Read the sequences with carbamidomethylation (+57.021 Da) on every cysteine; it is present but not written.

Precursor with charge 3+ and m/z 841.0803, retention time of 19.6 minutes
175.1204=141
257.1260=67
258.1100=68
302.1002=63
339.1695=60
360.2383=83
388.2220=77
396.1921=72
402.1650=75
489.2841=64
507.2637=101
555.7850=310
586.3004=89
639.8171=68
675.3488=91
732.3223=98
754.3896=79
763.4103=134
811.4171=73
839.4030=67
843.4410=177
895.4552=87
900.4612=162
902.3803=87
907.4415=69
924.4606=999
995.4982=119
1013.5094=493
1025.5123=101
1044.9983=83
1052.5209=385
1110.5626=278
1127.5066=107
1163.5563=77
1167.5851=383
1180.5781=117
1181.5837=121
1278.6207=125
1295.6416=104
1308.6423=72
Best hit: none found
Observed mass: 2520.219 Da

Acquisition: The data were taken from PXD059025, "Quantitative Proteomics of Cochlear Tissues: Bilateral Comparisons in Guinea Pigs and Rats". Species in the dataset: Rattus norvegicus and Cavia porcellus. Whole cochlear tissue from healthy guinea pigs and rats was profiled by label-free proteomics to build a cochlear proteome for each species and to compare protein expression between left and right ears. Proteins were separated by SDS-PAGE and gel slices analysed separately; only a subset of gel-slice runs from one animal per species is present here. Conditions of this sample: run type: fraction series; material: cochlea (whole tissue); health: healthy; extract: SDS-PAGE in-gel trypsin digest; fraction: gel slice 2. Digestion of the proteins employed trypsin. Run on Q Exactive, fragmented with HCD.